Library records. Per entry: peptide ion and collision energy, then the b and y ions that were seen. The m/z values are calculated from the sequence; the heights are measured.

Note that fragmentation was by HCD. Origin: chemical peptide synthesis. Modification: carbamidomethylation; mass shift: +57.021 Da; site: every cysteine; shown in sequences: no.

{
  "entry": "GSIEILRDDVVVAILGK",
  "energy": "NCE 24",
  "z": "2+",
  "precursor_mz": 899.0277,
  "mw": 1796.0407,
  "ms2": [[147.11, 17, "y1"], [204.13, 56, "y2"], [317.22, 60, "y3"], [430.30, 23, "y4"], [501.34, 32, "y5"], [549.79, 8, "b10^2+"], [599.33, 30, "b11^2+"], [600.41, 20, "y6"], [648.86, 64, "b12^2+"], [684.38, 100, "b13^2+"], [699.48, 8, "y7"], [705.94, 11, "y13^2+"], [740.92, 40, "b14^2+"], [769.46, 9, "b7"], [797.46, 13, "b15^2+"], [798.54, 13, "y8"], [825.97, 4, "b16^2+"], [913.57, 6, "y9"], [999.51, 16, "b9"], [1098.58, 15, "b10"], [1197.65, 26, "b11"], [1296.72, 27, "b12"], [1367.75, 35, "b13"], [1480.84, 44, "b14"], [1593.92, 29, "b15"], [1650.94, 14, "b16"]]
}

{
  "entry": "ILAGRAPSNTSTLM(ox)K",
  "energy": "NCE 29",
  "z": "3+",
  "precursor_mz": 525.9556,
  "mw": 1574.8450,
  "ms2": [[147.11, 2, "y1"], [227.18, 11, "b2"], [294.15, 4, "y2"], [508.28, 1, "y4"], [595.31, 2, "y5"], [639.83, 9, "y12^2+"], [675.35, 100, "y13^2+"], [696.36, 1, "y6"], [731.89, 32, "y14^2+"]]
}

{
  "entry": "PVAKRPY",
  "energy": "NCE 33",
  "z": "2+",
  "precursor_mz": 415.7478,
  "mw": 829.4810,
  "ms2": [[182.08, 16, "y1"], [197.13, 13, "b2"], [268.17, 2, "b3"], [279.13, 5, "y2"], [317.69, 3, "y5^2+"], [367.22, 5, "y6^2+"], [435.24, 5, "y3"], [552.36, 1, "b5"], [563.33, 13, "y4"], [634.37, 100, "y5"], [733.44, 48, "y6"]]
}

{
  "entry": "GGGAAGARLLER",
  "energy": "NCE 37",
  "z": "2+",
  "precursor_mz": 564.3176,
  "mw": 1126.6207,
  "ms2": [[115.05, 7, "b2"], [172.07, 49, "b3"], [175.12, 100, "y1"], [243.11, 38, "b4"], [304.16, 8, "y2"], [314.15, 11, "b5"], [371.17, 4, "b6"], [379.24, 3, "y6^2+"], [407.75, 5, "y7^2+"], [417.25, 10, "y3"], [442.20, 1, "b7"], [443.27, 5, "y8^2+"], [478.79, 4, "y9^2+"], [507.30, 7, "y10^2+"], [530.33, 19, "y4"], [535.81, 2, "y11^2+"], [598.31, 12, "b8"], [711.39, 11, "b9"], [814.49, 2, "y7"], [824.47, 12, "b10"], [885.53, 2, "y8"], [953.52, 47, "b11"]]
}

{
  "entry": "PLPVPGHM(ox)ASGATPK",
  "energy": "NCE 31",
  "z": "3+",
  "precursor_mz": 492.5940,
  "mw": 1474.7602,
  "ms2": [[147.11, 3, "y1"], [211.14, 18, "b2"], [244.17, 19, "y2"], [345.21, 2, "y3"], [458.22, 8, "y9^2+"], [473.27, 1, "y5"], [486.73, 3, "y10^2+"], [535.26, 100, "y11^2+"], [560.30, 3, "y6"], [584.79, 4, "y12^2+"], [631.34, 5, "y7"], [633.32, 9, "y13^2+"], [689.86, 1, "y14^2+"], [778.38, 4, "y8"], [1069.51, 9, "y11"]]
}